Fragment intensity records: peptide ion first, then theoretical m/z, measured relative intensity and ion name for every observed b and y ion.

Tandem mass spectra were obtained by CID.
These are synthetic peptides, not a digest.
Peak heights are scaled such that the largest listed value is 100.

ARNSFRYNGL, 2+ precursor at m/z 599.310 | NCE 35
189.123	11	y(2)+
228.146	17	b(2)+
342.188	17	b(3)+
366.699	44	b(6)++
385.203	67	y(6)++
429.220	17	b(4)+
448.230	17	b(7)++
466.230	11	y(4)+
505.252	22	b(8)++
533.763	100	b(9)++
563.791	28	y(9)++
576.289	78	b(5)+
622.331	17	y(5)+
769.399	22	y(6)+
856.431	39	y(7)+
895.453	11	b(7)+
970.474	83	y(8)+

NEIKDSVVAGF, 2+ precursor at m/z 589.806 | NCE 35
166.086	3	y(1)+
223.108	41	y(2)+
244.093	24	b(2)+
294.145	43	y(3)+
344.169	1	b(6)++
357.177	35	b(3)+
393.213	40	y(4)+
411.721	2	y(8)++
443.237	18	b(8)++
468.263	2	y(9)++
478.756	40	b(9)++
485.272	6	b(4)+
492.282	7	y(5)+
507.267	70	b(10)++
532.785	3	y(10)++
579.314	3	y(6)+
600.299	6	b(5)+
687.331	6	b(6)+
694.341	5	y(7)+
786.399	40	b(7)+
822.436	44	y(8)+
885.468	100	b(8)+
935.520	51	y(9)+
956.505	66	b(9)+
1013.526	23	b(10)+

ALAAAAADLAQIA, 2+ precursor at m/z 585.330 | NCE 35
203.139	4	y(2)+
256.166	1	b(3)+
327.203	2	b(4)+
331.198	3	y(3)+
398.240	6	b(5)+
402.235	3	y(4)+
469.277	10	b(6)+
515.319	4	y(5)+
540.314	100	b(7)+
630.346	7	y(6)+
655.341	3	b(8)+
701.383	6	y(7)+
768.425	8	b(9)+
772.420	6	y(8)+
839.462	10	b(10)+
843.457	3	y(9)+
914.494	3	y(10)+
967.521	42	b(11)+
1080.605	1	b(12)+

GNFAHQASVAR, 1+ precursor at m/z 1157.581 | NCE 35
345.224	2	y(3)+
390.177	2	b(4)+
432.257	6	y(4)+
503.294	6	y(5)+
527.236	25	b(5)+
631.352	8	y(6)+
655.295	47	b(6)+
726.332	60	b(7)+
768.411	14	y(7)+
813.364	25	b(8)+
839.448	13	y(8)+
912.432	70	b(9)+
983.469	100	b(10)+
986.517	21	y(9)+
1100.560	2	y(10)+

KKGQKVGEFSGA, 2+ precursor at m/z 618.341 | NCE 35
234.108	4	y(3)+
257.197	9	b(2)+
314.219	2	b(3)+
381.177	9	y(4)+
428.256	2	b(8)++
442.277	8	b(4)+
501.790	33	b(9)++
510.219	3	y(5)+
545.306	29	b(10)++
554.293	100	y(11)++
567.241	11	y(6)+
570.372	25	b(5)+
573.817	38	b(11)++
666.309	10	y(7)+
669.441	20	b(6)+
726.462	5	b(7)+
794.404	11	y(8)+
855.505	20	b(8)+
922.463	6	y(9)+
979.484	61	y(10)+
1002.573	8	b(9)+
1089.605	3	b(10)+
1107.579	17	y(11)+

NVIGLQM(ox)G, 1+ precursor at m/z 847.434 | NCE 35
327.203	5	b(3)+
351.133	32	y(3)+
384.224	9	b(4)+
464.217	5	y(4)+
497.308	15	b(5)+
521.239	58	y(5)+
625.367	30	b(6)+
634.323	100	y(6)+
733.391	9	y(7)+
772.402	47	b(7)+

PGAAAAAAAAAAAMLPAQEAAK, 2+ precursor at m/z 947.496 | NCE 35
297.156	2	b(4)+
368.193	2	b(5)+
418.230	2	y(4)+
439.230	4	b(6)+
510.267	7	b(7)+
546.288	3	y(5)+
581.304	11	b(8)+
586.311	1	y(12)++
617.325	2	y(6)+
652.341	17	b(9)+
657.348	1	y(14)++
692.866	2	y(15)++
714.378	100	y(7)+
723.378	22	b(10)+
794.416	31	b(11)+
799.422	2	y(18)++
827.462	41	y(8)+
834.941	3	y(19)++
865.453	42	b(12)+
898.970	3	y(21)++
936.490	30	b(13)+
958.503	40	y(9)+
1029.540	49	y(10)+
1067.530	38	b(14)+
1100.577	43	y(11)+
1171.614	29	y(12)+
1180.614	68	b(15)+
1242.651	24	y(13)+
1277.667	1	b(16)+
1313.688	13	y(14)+
1348.704	2	b(17)+
1384.725	6	y(15)+
1455.762	5	y(16)+
1476.763	2	b(18)+
1526.800	3	y(17)+
1605.805	3	b(19)+
1676.842	2	b(20)+
1747.880	3	b(21)+

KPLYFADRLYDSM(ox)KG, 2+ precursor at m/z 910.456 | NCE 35
438.202	14	y(4)+
502.302	3	b(4)+
553.229	3	y(5)+
649.371	3	b(5)+
691.859	3	b(11)++
716.292	3	y(6)+
720.408	3	b(6)+
735.375	2	b(12)++
797.882	12	y(13)++
808.893	9	b(13)++
829.376	3	y(7)+
835.435	36	b(7)+
846.409	100	y(14)++
872.940	45	b(14)++
985.477	16	y(8)+
991.536	2	b(8)+
1100.504	3	y(9)+
1104.620	5	b(9)+
1171.541	3	y(10)+
1267.683	9	b(10)+
1318.610	5	y(11)+
1382.710	38	b(11)+
1469.742	2	b(12)+
1481.673	5	y(12)+
1594.757	2	y(13)+
1616.778	2	b(13)+

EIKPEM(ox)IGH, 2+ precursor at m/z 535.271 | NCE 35
414.208	50	y(7)++
470.750	50	y(8)++
699.313	100	y(6)+
827.408	17	y(7)+
914.465	25	b(8)+

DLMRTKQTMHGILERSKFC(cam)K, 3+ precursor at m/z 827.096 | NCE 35
307.143	17	y(2)+
437.234	7	b(7)++
454.212	17	y(3)+
487.758	14	b(8)++
516.260	14	b(4)+
534.287	7	y(8)++
553.278	10	b(9)++
582.307	7	y(4)+
590.829	3	y(9)++
617.308	7	b(5)+
619.340	17	y(10)++
621.808	69	b(10)++
650.318	28	b(11)++
669.339	17	y(5)+
687.869	21	y(11)++
706.860	79	b(12)++
745.403	41	b(6)+
753.389	41	y(12)++
763.403	45	b(13)++
803.913	24	y(13)++
867.943	14	y(14)++
873.461	21	b(7)+
905.974	17	b(15)++
931.990	17	y(15)++
949.490	14	b(16)++
954.483	38	y(7)+
974.509	14	b(8)+
982.514	21	y(16)++
1013.538	100	b(17)++
1060.564	10	y(17)++
1067.567	45	y(8)+
1087.072	34	b(18)++
1105.549	28	b(9)+
1126.085	10	y(18)++
1167.087	45	b(19)++
1180.651	10	y(9)+
1182.627	7	y(19)++
1237.672	38	y(10)+
1242.608	14	b(10)+
1374.731	7	y(11)+
1505.772	7	y(12)+

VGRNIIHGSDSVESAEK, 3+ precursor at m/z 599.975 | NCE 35
214.124	1	b(4)++
270.666	3	b(5)++
276.155	4	y(2)+
282.137	2	y(5)++
313.198	21	b(3)+
327.208	2	b(6)++
331.671	2	y(6)++
347.193	4	y(3)+
375.187	1	y(7)++
395.738	59	b(7)++
424.248	20	b(8)++
427.241	5	b(4)+
432.701	1	y(8)++
434.225	21	y(4)+
467.764	16	b(9)++
476.217	2	y(9)++
504.728	1	y(10)++
525.278	44	b(10)++
540.325	23	b(5)+
563.267	13	y(5)+
568.794	25	b(11)++
573.257	58	y(11)++
618.328	8	b(12)++
629.799	5	y(12)++
653.409	100	b(6)+
662.336	8	y(6)+
682.849	43	b(13)++
686.341	3	y(13)++
726.365	16	b(14)++
743.363	5	y(14)++
749.368	27	y(7)+
761.884	16	b(15)++
790.468	14	b(7)+
826.405	51	b(16)++
847.490	3	b(8)+
849.924	2	y(16)++
864.395	15	y(8)+
934.522	2	b(9)+
951.427	19	y(9)+
1008.448	69	y(10)+
1049.549	2	b(10)+
1145.507	10	y(11)+

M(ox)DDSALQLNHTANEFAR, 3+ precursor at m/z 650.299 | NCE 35
246.156	1	y(2)+
263.070	9	b(2)+
378.097	9	b(3)+
393.224	4	y(3)+
465.129	6	b(4)+
473.230	9	y(8)++
522.267	4	y(4)+
530.252	13	y(9)++
536.166	4	b(5)+
571.251	3	b(10)++
586.794	34	y(10)++
621.775	4	b(11)++
636.310	10	y(5)+
707.347	53	y(6)+
742.884	50	y(13)++
777.308	15	b(7)+
778.836	4	b(14)++
786.400	85	y(14)++
808.395	12	y(7)+
843.913	100	y(15)++
890.392	3	b(8)+
901.427	35	y(16)++
945.454	4	y(8)+
1059.497	3	y(9)+

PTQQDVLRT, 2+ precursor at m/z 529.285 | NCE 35
199.108	8	b(2)+
276.167	14	y(2)+
327.166	5	b(3)+
389.251	17	y(3)+
430.235	6	y(7)++
455.225	11	b(4)+
469.756	100	b(8)++
480.759	9	y(8)++
488.319	24	y(4)+
570.252	17	b(5)+
603.346	25	y(5)+
669.320	5	b(6)+
731.405	34	y(6)+
782.404	6	b(7)+
859.463	40	y(7)+
938.505	1	b(8)+
960.511	16	y(8)+

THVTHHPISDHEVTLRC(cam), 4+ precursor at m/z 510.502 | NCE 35
179.048	2	y(1)+
239.114	16	b(2)+
275.144	5	y(4)++
335.150	9	y(2)+
338.182	8	b(3)+
343.831	15	y(8)+++
357.178	21	b(6)++
375.853	3	b(10)+++
389.200	1	y(6)++
421.539	26	b(11)+++
439.230	3	b(4)+
442.887	48	y(11)+++
448.234	11	y(3)+
457.729	10	y(7)++
462.246	2	b(8)++
464.553	85	b(12)+++
488.574	39	y(12)+++
497.576	14	b(13)+++
531.259	4	b(14)+++
534.260	11	y(13)+++
549.281	49	y(4)+
558.759	16	y(9)++
563.275	21	b(10)++
567.942	13	y(14)+++
568.953	11	b(15)+++
576.289	17	b(5)+
600.965	37	y(15)+++
615.301	5	y(10)++
620.987	8	b(16)+++
631.805	31	b(11)++
646.651	3	y(16)+++
648.350	38	y(5)+
663.827	100	y(11)++
696.326	13	b(12)++
713.348	13	b(6)+
732.357	9	y(12)++
777.392	8	y(6)+
800.886	1	y(13)++
914.451	2	y(7)+
1125.544	2	b(10)+